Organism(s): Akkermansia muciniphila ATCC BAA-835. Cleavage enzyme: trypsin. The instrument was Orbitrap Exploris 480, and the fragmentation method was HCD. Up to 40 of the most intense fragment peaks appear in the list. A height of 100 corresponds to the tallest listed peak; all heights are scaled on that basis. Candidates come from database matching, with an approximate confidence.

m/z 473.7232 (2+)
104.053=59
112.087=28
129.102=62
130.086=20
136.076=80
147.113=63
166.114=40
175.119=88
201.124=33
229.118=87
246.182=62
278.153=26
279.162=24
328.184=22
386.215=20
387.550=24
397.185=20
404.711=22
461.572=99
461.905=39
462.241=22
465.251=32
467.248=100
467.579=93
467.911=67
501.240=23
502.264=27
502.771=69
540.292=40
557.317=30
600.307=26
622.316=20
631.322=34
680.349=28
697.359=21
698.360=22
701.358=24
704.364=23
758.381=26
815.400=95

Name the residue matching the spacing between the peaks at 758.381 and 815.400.
The distance between the peaks is 57.019, which fits the residue mass of glycine (G), 57.021.

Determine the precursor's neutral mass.
(m/z − 1.00728) × 2 = 945.432 Da.

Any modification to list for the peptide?
None.

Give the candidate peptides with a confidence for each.
MGGTVDNPR
Confidence: 99%

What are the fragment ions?
y8+ 815.400, y1+ 175.119, Imm-M 104.053, Imm-R-NH3 112.087, y7+ 758.381, y5+ 600.307, y6+ 701.358, y4+ 501.240, y3+ 386.215

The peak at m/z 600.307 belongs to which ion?
You are looking at y5+ at m/z 600.307, which corresponds to the last 5 residues (VDNPR), charge 1+.